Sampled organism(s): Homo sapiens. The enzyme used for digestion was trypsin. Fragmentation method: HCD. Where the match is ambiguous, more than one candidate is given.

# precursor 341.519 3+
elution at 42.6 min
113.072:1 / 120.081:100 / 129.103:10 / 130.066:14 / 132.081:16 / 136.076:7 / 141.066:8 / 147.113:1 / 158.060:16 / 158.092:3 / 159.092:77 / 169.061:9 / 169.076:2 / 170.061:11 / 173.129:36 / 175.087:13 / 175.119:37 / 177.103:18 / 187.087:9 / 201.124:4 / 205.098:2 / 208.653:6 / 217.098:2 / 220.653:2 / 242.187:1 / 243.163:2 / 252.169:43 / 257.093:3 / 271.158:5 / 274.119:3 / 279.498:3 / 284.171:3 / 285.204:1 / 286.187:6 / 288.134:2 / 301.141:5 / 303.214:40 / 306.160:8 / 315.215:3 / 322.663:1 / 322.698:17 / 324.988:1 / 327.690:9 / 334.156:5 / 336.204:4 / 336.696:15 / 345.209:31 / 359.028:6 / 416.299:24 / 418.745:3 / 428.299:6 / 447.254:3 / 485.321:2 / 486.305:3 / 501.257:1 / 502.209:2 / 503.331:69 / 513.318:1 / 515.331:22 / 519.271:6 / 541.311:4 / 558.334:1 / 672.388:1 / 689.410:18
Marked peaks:
175.12,y1
303.21,y2
416.30,y3
208.65,y3^2+
503.33,y4
252.17,y4^2+
689.41,y5
345.21,y5^2+
418.75,y6^2+
279.50,y6^3+
447.25,y7^2+
158.09,y1-NH3
285.20,y2-H2O
286.19,y2-NH3
485.32,y4-H2O
486.31,y4-NH3
243.16,y4-H2O^2+
672.39,y5-NH3
336.20,y5-H2O^2+
336.70,y5-NH3^2+
169.06,b2-H2O
502.21,b4-H2O
173.13,int. SL-CO
177.10,int. GF-CO
201.12,int. SL
205.10,int. GF
242.19,int. LK
274.12,int. WS
306.16,int. FW-CO
334.16,int. FW
120.08,imm. F
159.09,imm. W
Best hit: EGFWSLKR 0.99
Molecular formula: C48H71N13O12 | Calculated monoisotopic mass: 1021.5345 Da | Cleavages seen: 7 of 7 | From protein: Helicase SRCAP (SRCAP, Q6ZRS2) | Position in protein: 116-123 | Species: Homo sapiens | Precursor neutral mass: 1021.535 Da | Order taken from the database: none